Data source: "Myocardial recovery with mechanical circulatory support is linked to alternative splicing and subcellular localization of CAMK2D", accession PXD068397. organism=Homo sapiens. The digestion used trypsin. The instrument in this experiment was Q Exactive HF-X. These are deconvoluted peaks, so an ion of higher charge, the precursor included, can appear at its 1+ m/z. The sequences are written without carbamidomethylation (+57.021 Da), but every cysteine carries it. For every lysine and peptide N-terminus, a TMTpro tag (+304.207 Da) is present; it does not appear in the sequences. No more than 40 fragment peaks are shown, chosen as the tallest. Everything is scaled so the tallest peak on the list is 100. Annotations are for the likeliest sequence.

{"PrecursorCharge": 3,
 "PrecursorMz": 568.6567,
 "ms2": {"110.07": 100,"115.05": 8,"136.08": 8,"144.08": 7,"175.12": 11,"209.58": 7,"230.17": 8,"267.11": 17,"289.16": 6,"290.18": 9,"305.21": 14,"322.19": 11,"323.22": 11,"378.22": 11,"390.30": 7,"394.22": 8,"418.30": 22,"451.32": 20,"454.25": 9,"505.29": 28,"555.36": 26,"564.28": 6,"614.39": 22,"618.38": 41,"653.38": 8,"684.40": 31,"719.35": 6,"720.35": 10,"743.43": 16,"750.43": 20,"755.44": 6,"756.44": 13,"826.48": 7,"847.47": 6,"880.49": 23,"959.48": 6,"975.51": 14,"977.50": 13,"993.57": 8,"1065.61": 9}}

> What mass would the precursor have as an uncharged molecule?
Subtract 1.00728 from the m/z and multiply the result by 3: 1702.948 Da.

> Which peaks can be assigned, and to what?
451.32 (y1), 653.38 (y3), 750.43 (y4), 505.29 (b2), 618.38 (b3), 755.44 (b4), 378.22 (b4++), 826.48 (b5), 322.19 (int(IHA)), 110.07 (Imm-H), 305.21 (tag ion)

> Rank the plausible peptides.
AEIHAQPSDK
Conf.: 99%

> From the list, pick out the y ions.
y1, y3 and y4.

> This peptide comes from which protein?
Isoform Alpha-6X1A of Integrin alpha-6 (ITGA6, P23229-2), residues 1057 to 1066; it is shared, with other genes numbering 2.